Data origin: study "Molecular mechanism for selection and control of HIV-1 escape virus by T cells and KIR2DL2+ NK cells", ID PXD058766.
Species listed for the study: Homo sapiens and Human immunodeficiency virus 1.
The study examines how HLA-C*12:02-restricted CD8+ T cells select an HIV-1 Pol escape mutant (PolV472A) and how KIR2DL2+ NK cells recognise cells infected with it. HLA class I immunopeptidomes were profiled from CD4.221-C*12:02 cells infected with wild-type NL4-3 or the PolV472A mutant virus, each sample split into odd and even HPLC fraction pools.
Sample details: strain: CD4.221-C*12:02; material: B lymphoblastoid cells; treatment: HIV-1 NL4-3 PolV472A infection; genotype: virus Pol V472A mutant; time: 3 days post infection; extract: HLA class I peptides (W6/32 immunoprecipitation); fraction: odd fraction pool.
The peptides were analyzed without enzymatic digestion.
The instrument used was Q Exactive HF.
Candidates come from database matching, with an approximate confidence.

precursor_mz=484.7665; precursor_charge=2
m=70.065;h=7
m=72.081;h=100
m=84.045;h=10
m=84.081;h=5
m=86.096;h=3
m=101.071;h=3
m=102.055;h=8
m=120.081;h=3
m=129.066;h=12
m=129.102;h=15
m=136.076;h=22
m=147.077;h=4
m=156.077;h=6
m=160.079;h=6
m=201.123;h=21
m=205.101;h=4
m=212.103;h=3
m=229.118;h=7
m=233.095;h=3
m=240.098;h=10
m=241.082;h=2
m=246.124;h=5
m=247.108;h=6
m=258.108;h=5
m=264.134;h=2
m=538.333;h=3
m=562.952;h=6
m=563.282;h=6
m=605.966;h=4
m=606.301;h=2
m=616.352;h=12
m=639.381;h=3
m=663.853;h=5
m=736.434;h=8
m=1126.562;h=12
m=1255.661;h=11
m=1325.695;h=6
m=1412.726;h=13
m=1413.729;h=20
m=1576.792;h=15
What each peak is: immonium V 72.081 | y(7)+ 736.434 | immonium P 70.065 | y(1)+ 156.077 | a(2)+ 205.101 | immonium L/I 86.096 | b(2)+ 233.095 | y(6)+ 639.381 | y(5)+ 538.333
Likeliest peptide: MTPTVIAVH
Assignment confidence: almost certain
Mods: none; Theoretical neutral mass: 967.5161 Da; Precursor error: +2.4 ppm; Intensity explained: 34%; Backbone bonds with an ion: 4 of 8